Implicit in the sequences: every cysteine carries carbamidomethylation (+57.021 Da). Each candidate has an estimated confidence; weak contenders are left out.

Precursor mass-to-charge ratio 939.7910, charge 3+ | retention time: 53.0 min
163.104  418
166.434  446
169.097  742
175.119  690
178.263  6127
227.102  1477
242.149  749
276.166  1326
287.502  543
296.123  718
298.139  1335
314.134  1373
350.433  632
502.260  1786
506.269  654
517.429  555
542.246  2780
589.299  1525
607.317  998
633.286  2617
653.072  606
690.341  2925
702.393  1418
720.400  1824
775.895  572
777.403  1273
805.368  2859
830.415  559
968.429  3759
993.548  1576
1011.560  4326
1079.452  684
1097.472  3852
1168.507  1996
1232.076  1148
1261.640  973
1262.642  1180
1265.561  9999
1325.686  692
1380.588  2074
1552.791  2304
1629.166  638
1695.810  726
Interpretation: YKPSHLATLPESLDPAEYDTSPETR (confidence 99%)
Bonds covered: 11 of 24
Protein match: NADH dehydrogenase [ubiquinone] 1 beta subcomplex subunit 4 (NDUFB4, A0A096NXW1)
Measured neutral mass: 2816.351 Da
Stretches of unproven order: Y1-L9, P10-L13, T20-S21, P22-E23
Peaks accounted for: PA internal at 169.10, y1 at 175.12, PE internal at 227.10, y2 at 276.17, PES-H2O internal at 296.12, PAE internal at 298.14, PES internal at 314.13, y4 at 502.26, PSHLA internal at 506.27, PESLD internal at 542.25, PSHLAT internal at 607.32, y11(2+) at 633.29, y6 at 690.34, y7 at 805.37, y8 at 968.43, b9-H2O at 993.55, b9 at 1011.56, y9-H2O at 1079.45, y9 at 1097.47, y10 at 1168.51, y11 at 1265.56, y12 at 1380.59, b14 at 1552.79

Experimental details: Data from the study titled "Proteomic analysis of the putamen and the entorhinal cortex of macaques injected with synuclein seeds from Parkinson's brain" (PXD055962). The sample: organism: Papio (baboon). Digest: trypsin. Acquisition: HCD on Orbitrap Fusion Lumos.